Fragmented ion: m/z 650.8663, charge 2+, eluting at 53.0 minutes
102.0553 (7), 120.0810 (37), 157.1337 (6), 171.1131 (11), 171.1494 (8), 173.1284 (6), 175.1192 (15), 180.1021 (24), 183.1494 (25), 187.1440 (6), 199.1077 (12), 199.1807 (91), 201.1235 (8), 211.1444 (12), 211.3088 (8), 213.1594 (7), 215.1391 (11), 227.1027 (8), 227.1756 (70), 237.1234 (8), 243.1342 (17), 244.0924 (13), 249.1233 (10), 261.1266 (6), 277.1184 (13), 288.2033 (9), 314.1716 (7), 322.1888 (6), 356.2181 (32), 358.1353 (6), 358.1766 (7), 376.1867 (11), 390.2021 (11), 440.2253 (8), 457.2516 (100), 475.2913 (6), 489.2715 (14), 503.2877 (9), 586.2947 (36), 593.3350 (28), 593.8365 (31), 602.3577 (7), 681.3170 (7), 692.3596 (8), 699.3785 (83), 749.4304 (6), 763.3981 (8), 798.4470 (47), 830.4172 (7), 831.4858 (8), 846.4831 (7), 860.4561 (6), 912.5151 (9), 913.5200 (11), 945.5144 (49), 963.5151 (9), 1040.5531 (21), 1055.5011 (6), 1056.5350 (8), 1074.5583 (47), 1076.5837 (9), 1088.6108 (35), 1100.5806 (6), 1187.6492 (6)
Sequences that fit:
1. LLEFVLEPGQR | 0.99
Molecular formula: C60H97N15O17
Calculated mass: 1299.7187 Da
Cleavages seen: 8 of 10
Protein's organism: Synechocystis sp.
Order taken from the database: P8-Q10
Assigned peaks:
* 175.1192 = y1
* 457.2516 = y4
* 586.2947 = y5
* 699.3785 = y6
* 798.4470 = y7
* 945.5144 = y8
* 1074.5583 = y9
* 1187.6492 = y10
* 227.1756 = b2
* 356.2181 = b3
* 503.2877 = b4
* 602.3577 = b5
* 440.2253 = y4-NH3
* 199.1807 = a2
* 475.2913 = a4
* 199.1077 = int. EP-CO
* 213.1594 = int. VL
* 215.1391 = int. LE-CO
* 227.1027 = int. EP
* 243.1342 = int. LE
* 249.1233 = int. EF-CO
* 277.1184 = int. EF
* 358.1766 = int. EFV-H2O
* 376.1867 = int. EFV
* 390.2021 = int. LEF
* 489.2715 = int. LEFV
* 102.0553 = Imm-E
* 120.0810 = Imm-F

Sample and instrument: Organism of origin: Synechocystis sp. PCC 6803 substr. GT-I. The sample: strain: PCC 6803 substrain GT-I; material: cells; medium: BG-11; setting: turbidostat photobioreactor, artificial day-night light regime, 7% CO2. Proteolysis: trypsin. Instrument = Q Exactive HF; fragmentation = HCD.